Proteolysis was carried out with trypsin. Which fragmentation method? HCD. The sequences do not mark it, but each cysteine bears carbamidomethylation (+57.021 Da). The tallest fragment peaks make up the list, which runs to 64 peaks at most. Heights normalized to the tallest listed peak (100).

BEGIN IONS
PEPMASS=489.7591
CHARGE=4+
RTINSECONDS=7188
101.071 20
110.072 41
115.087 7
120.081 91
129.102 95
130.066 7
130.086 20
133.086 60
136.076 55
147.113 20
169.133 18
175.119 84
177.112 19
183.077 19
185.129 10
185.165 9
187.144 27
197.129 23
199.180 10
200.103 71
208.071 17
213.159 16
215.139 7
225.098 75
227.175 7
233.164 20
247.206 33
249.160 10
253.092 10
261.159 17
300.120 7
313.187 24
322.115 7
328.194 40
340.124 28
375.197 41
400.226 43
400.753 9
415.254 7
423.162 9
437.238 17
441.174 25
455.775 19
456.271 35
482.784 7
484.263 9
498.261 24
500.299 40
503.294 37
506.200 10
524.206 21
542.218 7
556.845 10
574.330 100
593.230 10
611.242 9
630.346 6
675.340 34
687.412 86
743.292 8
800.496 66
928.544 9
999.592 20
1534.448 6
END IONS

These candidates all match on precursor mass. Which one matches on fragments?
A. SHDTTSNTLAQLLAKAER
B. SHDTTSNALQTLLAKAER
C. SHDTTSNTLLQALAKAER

Choose A, SHDTTSNTLAQLLAKAER.

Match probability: 0.99
What each peak is: 175.119 [y1+ +R], 375.197 [y3+ +AE], 503.294 [y4+ +K], 574.330 [y5+ +A], 687.412 [y6+ +L], 800.496 [y7+ +L], 400.753 [y7++], 928.544 [y8+ +Q], 999.592 [y9+ +A], 500.299 [y9++], 556.845 [y10++ +L], 225.098 [b2+ +SH], 340.124 [b3+ +D], 441.174 [b4+ +T], 542.218 [b5+ +T], 743.292 [b7+ +SN], 455.775 [y8-H2O++], 456.271 [y8-NH3++], 322.115 [b3-H2O+], 423.162 [b4-H2O+], 524.206 [b5-H2O+], 611.242 [b6-H2O+], 185.129 [int LA], 187.144 [int TL-CO], 197.129 [int TL-H2O], 199.180 [int LL-CO], 200.103 [int AQ], 215.139 [int TL], 227.175 [int LL], 253.092 [int HD], 313.187 [int LAQ], 101.071 [immonium Q], 110.072 [immonium H]